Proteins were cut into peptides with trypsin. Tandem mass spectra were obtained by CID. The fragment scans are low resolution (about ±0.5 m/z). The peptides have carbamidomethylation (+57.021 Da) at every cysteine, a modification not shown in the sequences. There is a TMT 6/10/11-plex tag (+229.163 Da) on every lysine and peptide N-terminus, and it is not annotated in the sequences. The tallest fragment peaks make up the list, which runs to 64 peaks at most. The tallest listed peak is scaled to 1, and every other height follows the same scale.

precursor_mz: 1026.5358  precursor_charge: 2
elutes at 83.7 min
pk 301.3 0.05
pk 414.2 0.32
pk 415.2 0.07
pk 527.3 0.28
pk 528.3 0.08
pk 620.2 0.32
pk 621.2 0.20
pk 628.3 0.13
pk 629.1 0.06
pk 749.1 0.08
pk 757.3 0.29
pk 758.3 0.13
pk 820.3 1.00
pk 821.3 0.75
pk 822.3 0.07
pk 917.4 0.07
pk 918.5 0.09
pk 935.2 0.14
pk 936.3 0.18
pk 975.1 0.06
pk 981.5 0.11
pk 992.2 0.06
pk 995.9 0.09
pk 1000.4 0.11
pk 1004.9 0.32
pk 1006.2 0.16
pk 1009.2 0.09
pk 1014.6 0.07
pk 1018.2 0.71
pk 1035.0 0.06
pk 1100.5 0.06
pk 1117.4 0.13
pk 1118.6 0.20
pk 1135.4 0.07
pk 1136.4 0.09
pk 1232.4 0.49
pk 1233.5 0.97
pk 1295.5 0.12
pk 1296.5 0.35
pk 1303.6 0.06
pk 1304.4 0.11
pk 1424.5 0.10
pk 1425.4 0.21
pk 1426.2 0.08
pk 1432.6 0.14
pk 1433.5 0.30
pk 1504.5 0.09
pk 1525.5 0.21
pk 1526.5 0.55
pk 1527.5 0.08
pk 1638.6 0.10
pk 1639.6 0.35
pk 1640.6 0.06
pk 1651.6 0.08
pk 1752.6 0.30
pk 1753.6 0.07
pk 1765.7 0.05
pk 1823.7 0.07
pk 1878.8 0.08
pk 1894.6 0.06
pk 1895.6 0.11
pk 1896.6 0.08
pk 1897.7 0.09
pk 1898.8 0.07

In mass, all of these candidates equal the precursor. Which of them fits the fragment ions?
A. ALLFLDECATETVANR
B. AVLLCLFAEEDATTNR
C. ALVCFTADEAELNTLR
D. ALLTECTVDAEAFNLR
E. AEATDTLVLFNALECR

D, namely ALLTECTVDAEAFNLR.

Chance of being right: 99%
Marked peaks: 620.2 y5 | 749.1 y6 | 820.3 y7 | 935.2 y8 | 1135.4 y10 | 1295.5 y11 | 1424.5 y12 | 1525.5 y13 | 1638.6 y14 | 414.2 b2 | 527.3 b3 | 628.3 b4 | 757.3 b5 | 917.4 b6 | 1232.4 b9 | 1303.6 b10 | 1432.6 b11 | 1000.4 b7-H2O | 1100.5 b8-NH3 | 1117.4 b8 or y10-H2O | 1018.2 precursor-NH3(2+) | 415.2 b2 M+1 | 528.3 b3 M+1 | 629.1 b4 M+1 | 758.3 b5 M+1